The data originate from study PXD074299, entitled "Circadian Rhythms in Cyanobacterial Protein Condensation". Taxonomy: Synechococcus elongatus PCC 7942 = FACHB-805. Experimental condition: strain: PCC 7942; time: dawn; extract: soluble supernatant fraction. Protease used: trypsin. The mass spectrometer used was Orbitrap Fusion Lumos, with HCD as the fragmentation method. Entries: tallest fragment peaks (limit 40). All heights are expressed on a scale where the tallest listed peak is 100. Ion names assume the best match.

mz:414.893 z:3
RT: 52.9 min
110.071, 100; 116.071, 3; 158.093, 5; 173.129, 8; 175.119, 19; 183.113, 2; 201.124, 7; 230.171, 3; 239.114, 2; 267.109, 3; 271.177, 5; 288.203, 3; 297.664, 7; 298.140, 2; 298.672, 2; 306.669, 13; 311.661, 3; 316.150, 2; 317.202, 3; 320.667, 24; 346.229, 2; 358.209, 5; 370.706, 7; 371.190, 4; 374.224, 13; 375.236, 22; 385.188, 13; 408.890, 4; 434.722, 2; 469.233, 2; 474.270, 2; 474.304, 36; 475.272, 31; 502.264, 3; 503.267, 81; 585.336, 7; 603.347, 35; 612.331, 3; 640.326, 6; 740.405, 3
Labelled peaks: 110.071 -> Imm-H, 158.093 -> y1-NH3, 173.129 -> internal SI-CO, 175.119 -> y1, 183.113 -> internal SI-H2O, 201.124 -> internal SI, 230.171 -> intact tag, 239.114 -> internal EH-CO, 267.109 -> internal EH, 271.177 -> y2-NH3, 288.203 -> y2, 298.140 -> internal EVS-H2O, 311.661 -> b4-H2O²⁺, 316.150 -> internal EVS, 317.202 -> b1, 320.667 -> b4²⁺, 346.229 -> a2, 358.209 -> y3-NH3, 370.706 -> y6²⁺, 374.224 -> b2, 375.236 -> y3, 385.188 -> b5²⁺, 408.890 -> prec-H2O³⁺, 434.722 -> b6²⁺, 469.233 -> b7-H2O²⁺, 474.304 -> y4, 475.272 -> a3, 503.267 -> b3, 585.336 -> y5-H2O, 603.347 -> y5, 612.331 -> a4, 640.326 -> b4, 740.405 -> y6
First choice: (+229.16)-SGEHEVSIR
Probability correct: 0.99
Modified residues: a TMT 6/10/11-plex tag on the N-terminus
Chemical formula: C49[13C]4H88N15[15N]O18
Explained intensity: 93%
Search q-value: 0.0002
Precursor neutral mass: 1241.657 Da